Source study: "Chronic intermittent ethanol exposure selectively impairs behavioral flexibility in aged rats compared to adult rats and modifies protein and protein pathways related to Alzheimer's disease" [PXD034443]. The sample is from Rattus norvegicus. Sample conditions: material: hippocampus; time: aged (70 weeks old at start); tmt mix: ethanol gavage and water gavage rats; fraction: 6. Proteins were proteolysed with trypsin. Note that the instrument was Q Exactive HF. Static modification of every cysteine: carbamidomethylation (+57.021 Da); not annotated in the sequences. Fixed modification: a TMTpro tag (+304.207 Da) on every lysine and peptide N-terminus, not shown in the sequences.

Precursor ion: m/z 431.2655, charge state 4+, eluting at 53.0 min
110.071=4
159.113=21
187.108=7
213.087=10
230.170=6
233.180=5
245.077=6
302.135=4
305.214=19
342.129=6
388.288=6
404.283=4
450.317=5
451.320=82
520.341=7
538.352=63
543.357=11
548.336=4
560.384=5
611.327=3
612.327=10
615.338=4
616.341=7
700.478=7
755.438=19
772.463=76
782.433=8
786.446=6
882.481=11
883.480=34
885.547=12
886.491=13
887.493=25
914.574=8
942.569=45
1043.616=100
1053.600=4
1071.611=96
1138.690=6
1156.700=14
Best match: VRPDLGELSK [firm]
Formula: C64[13C]14H134N16[15N]4O22; Precursor mass error: -0.2 ppm; Bonds covered: 8 of 9; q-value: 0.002; From protein: NADH dehydrogenase [ubiquinone] 1 alpha subcomplex subunit 8 (Ndufa8, F7EXQ7); Residues: 169-178; Taxon: Rattus norvegicus; Observed mass: 1721.033 Da; Order taken from the database: P3-D4
Peak assignments:
110.071=4 [?]
159.113=21 [?]
187.108=7 [?]
213.087=10 [internal PD]
230.170=6 [?]
233.180=5 [?]
245.077=6 [?]
302.135=4 [?]
305.214=19 [tag ion]
342.129=6 [?]
388.288=6 [?]
404.283=4 [b1]
450.317=5 [?]
451.320=82 [y1]
520.341=7 [y2-H2O]
538.352=63 [y2]
543.357=11 [b2-NH3]
548.336=4 [?]
560.384=5 [b2]
611.327=3 [?]
612.327=10 [?]
615.338=4 [?]
616.341=7 [?]
700.478=7 [?]
755.438=19 [b4-NH3]
772.463=76 [b4]
782.433=8 [?]
786.446=6 [?]
882.481=11 [?]
883.480=34 [?]
885.547=12 [b5]
886.491=13 [?]
887.493=25 [?]
914.574=8 [a6]
942.569=45 [b6]
1043.616=100 [a7]
1053.600=4 [b7-H2O]
1071.611=96 [b7]
1138.690=6 [?]
1156.700=14 [?]